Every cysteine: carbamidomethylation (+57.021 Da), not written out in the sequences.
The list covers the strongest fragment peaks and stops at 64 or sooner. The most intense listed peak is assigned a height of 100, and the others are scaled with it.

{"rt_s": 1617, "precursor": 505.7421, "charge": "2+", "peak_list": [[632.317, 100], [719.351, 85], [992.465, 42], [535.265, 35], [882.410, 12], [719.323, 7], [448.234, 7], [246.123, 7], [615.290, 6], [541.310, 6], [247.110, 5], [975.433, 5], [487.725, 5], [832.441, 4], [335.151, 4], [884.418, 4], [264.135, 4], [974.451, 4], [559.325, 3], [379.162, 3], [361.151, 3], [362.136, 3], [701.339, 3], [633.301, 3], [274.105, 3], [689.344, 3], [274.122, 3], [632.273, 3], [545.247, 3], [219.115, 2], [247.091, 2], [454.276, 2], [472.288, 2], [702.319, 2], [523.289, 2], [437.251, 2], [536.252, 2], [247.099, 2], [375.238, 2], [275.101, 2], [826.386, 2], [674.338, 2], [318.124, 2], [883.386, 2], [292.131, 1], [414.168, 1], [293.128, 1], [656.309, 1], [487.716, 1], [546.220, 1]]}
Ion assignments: 335.15: y2 | 448.23: y3 | 535.27: y4 | 632.32: y5 | 719.35: y6 | 882.41: y7 | 292.13: b2 | 379.16: b3 | 832.44: b7 | 318.12: y2-NH3 | 615.29: y5-NH3 | 701.34: y6-H2O | 702.32: y6-NH3 | 274.12: b2-H2O | 275.10: b2-NH3 | 361.15: b3-H2O | 362.14: b3-NH3 | 546.22: b5-NH3 | 264.14: a2 | 454.28: PSLR internal
Putative IDs:
- QYSPSLRC (0.99)
Calculated mass: 1009.4651 Da | Matched intensity: 69% | Bond coverage: 7 of 7 | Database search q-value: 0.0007 | Neutral mass: 1009.470 Da | Cleavage: one end was not made by the enzyme

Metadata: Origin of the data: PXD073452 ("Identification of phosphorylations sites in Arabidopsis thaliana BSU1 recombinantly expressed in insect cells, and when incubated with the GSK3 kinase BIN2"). The biological source of the sample is Arabidopsis thaliana. Digestion protease: chymotrypsin.